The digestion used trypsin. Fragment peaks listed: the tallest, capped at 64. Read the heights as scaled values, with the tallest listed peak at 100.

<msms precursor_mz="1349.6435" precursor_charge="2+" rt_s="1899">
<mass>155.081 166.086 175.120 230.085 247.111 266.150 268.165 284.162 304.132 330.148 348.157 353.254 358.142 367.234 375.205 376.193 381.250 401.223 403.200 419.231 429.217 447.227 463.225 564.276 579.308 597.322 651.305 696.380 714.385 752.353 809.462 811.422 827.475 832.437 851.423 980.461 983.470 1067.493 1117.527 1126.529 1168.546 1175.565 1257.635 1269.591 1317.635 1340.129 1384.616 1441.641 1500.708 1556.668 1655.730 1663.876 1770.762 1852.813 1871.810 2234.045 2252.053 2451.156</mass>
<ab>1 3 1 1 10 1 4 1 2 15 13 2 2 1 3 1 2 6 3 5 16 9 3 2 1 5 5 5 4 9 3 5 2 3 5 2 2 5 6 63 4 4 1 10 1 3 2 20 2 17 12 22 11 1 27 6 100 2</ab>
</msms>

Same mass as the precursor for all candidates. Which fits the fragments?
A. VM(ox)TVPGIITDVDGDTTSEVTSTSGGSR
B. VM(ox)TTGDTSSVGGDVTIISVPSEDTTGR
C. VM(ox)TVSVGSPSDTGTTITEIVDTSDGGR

Answer: A

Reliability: secure, 99%
Assignments: y1 175.120 | y4 376.193 | y5 463.225 | y6 564.276 | y7 651.305 | y8 752.353 | y9 851.423 | y10 980.461 | y11 1067.493 | y12 1168.546 | y13 1269.591 | y14 1384.616 | y15 1441.641 | y16 1556.668 | y17 1655.730 | y18 1770.762 | y19 1871.810 | y23 2252.053 | y23^2 1126.529 | b2 247.111 | b3 348.157 | b4 447.227 | b7 714.385 | b8 827.475 | b12 1257.635 | y23-H2O 2234.045 | y23-H2O^2 1117.527 | b3-CH4SO 284.162 | b3-H2O 330.148 | b4-H2O 429.217 | b7-H2O 696.380 | b8-H2O 809.462 | a4 419.231 | parent-CH4SO^2 1317.635 | PG internal 155.081 | PGI internal 268.165 | VPGI internal 367.234 | PGII internal 381.250 | PGIITD internal 597.322